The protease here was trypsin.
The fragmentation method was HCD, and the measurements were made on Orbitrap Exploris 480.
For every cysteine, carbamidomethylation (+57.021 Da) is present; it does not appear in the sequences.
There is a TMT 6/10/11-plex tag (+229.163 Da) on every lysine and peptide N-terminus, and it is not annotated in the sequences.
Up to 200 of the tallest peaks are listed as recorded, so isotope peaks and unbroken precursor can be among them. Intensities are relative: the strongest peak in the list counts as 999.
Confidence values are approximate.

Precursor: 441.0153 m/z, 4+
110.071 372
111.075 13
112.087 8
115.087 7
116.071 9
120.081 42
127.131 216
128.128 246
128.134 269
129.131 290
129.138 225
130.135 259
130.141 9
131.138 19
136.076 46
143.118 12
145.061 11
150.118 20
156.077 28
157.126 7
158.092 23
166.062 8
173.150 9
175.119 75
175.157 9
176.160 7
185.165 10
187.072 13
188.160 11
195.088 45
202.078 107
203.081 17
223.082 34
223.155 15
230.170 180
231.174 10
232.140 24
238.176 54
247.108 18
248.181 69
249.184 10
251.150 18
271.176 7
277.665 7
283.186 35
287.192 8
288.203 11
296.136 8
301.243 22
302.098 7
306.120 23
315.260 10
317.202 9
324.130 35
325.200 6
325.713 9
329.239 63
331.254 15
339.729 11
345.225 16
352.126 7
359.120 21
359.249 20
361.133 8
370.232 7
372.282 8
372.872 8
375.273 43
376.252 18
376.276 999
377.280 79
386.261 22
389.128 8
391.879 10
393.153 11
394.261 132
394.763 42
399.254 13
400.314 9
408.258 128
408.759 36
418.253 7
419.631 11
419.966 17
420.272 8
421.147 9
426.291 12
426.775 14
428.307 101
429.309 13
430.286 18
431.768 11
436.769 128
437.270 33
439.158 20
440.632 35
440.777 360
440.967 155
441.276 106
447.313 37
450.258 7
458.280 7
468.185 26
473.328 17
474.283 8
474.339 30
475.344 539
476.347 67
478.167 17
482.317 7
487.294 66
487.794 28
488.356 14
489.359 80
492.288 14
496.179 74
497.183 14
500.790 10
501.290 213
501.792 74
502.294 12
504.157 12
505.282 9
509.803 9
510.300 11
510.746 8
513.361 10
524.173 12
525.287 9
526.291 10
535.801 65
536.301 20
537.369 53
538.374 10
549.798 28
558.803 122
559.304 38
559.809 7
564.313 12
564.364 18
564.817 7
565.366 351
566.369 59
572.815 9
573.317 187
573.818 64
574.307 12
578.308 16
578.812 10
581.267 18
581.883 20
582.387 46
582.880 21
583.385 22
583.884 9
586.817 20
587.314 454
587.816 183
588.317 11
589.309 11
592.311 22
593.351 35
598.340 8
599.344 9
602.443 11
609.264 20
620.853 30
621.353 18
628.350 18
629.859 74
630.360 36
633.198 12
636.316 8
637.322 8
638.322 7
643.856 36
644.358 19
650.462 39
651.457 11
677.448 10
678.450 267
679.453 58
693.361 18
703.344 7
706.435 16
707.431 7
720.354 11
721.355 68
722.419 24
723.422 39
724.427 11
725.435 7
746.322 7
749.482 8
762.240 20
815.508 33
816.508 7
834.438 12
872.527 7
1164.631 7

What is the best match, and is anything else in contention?
VVHIHGEN[Deamidated]GIVK
Probability correct: 98%

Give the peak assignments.
110.07 Imm-H; 111.08 Imm-H M+1; 127.13 reporter ion; 128.13 reporter ion; 128.13 reporter ion; 129.13 reporter ion; 129.14 reporter ion; 130.14 reporter ion; 130.14 reporter ion; 131.14 reporter ion; 187.07 int(GE); 195.09 int(HG); 223.16 int(HI-28); 230.17 cleaved tag; 231.17 cleaved tag M+1; 238.18 y2^2; 251.15 int(HI); 283.19 b3^2; 301.24 a1; 302.10 int(GEN[Deamidated]); 306.12 int(HGE-18); 324.13 int(HGE); 329.24 b1; 339.73 b4^2; 359.12 int(GEN[Deamidated]G); 359.25 y1-17; 372.87 b8^3; 376.28 y1; 377.28 y1 M+1; 391.88 b9^3; 399.25 b5-18^2; 400.31 a2; 408.26 b5^2; 408.76 b5^2 M+1; 428.31 b2; 429.31 b2 M+1; 436.77 b6^2; 437.27 b6^2 M+1; 439.16 int(HGEN[Deamidated]); 475.34 y2; 476.35 y2 M+1; 492.29 b7-18^2; 501.29 b7^2; 501.79 b7^2 M+1; 502.29 b7^2 M+2; 537.37 a3; 538.37 a3 M+1; 549.80 b8-18^2; 558.80 b8^2; 559.30 b8^2 M+1; 559.81 b8^2 M+2; 565.37 b3; 566.37 b3 M+1; 578.31 b9-18^2; 578.81 b9-18^2 M+1; 587.31 b9^2; 587.82 b9^2 M+1; 588.32 b9^2 M+2; 643.86 b10^2; 644.36 b10^2 M+1; 678.45 b4; 679.45 b4 M+1; 815.51 b5; 816.51 b5 M+1; 872.53 b6

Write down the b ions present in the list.
b1, b2, b3, b4, b5, b6, b7, b8, b9 and b10.

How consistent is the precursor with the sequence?
The calculated m/z is 441.0160, so the error is -1.7 ppm.

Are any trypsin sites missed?
Missed sites: 0.